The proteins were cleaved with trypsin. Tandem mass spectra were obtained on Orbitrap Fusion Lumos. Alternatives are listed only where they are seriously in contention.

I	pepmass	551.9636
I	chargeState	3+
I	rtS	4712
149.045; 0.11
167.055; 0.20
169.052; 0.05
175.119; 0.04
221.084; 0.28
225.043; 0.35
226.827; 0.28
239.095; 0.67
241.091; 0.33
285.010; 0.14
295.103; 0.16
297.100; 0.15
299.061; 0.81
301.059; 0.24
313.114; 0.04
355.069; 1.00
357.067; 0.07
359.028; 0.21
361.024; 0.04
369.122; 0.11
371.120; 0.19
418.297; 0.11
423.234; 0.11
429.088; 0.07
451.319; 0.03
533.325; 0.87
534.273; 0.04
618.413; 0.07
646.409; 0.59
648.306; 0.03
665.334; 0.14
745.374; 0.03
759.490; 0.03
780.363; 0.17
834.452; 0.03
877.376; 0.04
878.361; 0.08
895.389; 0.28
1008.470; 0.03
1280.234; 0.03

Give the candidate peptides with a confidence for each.
[+304.2071]-IN[+0.9840]LLDDNQFTR (0.99)

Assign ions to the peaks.
533.33 is b2; 646.41 is b3; 895.39 is y7; 780.36 is y6; 665.33 is y5; 423.23 is y3; 418.30 is b1; 878.36 is y7-NH3; 618.41 is a3; 175.12 is y1; 534.27 is y4-NH3; 877.38 is y7-H2O; 759.49 is b4; 648.31 is y5-NH3; 1008.47 is y8

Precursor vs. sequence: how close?
From the calculated m/z, 551.9638, an error of -0.3 ppm follows.